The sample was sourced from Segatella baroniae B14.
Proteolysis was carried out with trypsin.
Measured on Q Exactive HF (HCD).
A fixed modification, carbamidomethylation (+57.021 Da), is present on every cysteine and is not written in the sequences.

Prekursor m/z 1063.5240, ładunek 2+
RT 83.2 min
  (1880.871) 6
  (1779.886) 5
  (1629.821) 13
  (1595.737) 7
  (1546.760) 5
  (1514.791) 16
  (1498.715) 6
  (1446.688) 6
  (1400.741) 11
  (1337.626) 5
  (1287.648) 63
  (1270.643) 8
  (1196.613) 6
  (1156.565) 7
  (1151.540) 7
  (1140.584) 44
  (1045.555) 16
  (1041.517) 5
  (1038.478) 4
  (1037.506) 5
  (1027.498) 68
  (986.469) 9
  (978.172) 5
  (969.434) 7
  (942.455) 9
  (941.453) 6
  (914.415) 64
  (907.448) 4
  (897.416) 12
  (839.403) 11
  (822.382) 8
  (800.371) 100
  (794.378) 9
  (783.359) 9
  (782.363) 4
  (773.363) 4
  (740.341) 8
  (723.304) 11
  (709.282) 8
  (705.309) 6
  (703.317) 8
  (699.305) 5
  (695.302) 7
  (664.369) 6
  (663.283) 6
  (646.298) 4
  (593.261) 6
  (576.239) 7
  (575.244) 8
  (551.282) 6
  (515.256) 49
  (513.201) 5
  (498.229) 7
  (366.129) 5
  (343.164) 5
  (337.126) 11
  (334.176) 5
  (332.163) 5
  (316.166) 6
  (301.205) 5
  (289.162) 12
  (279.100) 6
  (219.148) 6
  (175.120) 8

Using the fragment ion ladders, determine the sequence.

The 2+ precursor at m/z 1063.5240 corresponds to a neutral mass of 2125.033 Da.

y ladder (C-terminus first), start = water + proton (19.018):
y1 175.120: +156.102 = R
y2 289.162: +114.042 = N
y4 515.256: +226.094 = a gap, perhaps E + P
y5 646.298: +131.042 = M
y6 703.317: +57.019 = G
y7 800.371: +97.054 = P
y8 914.415: +114.044 = N
y9 1027.498: +113.083 = L/I
y10 1140.584: +113.086 = L/I
y11 1287.648: +147.064 = F
y12 1400.741: +113.093 = L/I
y13 1514.791: +114.050 = N
y14 1629.821: +115.030 = D
Last y ion to MH+: 496.22 = a gap that this step does not resolve

The b ladder begins at 1.007 (a proton) and is read from the N-terminus:
b? 334.176: +333.169 = a gap that this step does not resolve
b? 839.403: +505.227 = a gap that this step does not resolve
b? 986.469: +147.066 = F

b 334.176 plus y 1629.821 differs from the neutral mass plus two protons by 163.05 = Y

Sequence with mass gaps: [333.169]YDNLFLLNPGM[226.094]NR. Any L could be I.

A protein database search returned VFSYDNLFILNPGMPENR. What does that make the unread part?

Gap 333.169 -> VFS (333.169)
Gap 226.094 -> PE (226.095)
The peptide's calculated mass is 2125.030 Da.

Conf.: 0.99
Peak annotations:
y1	175.120
y2	289.162
y4	515.256
y5	646.298
y6	703.317
y7	800.371
y8	914.415
y9	1027.498
y10	1140.584
y11	1287.648
y12	1400.741
y13	1514.791
y14	1629.821
b3	334.176
b7	839.403
b8	986.469
y4-NH3	498.229
y7-H2O	782.363
y11-NH3	1270.643
b3-H2O	316.166
b6-NH3	709.282
b8-NH3	969.434
a2	219.148
internal-DNL	343.164
internal-SYD	366.129
internal-FSYD	513.201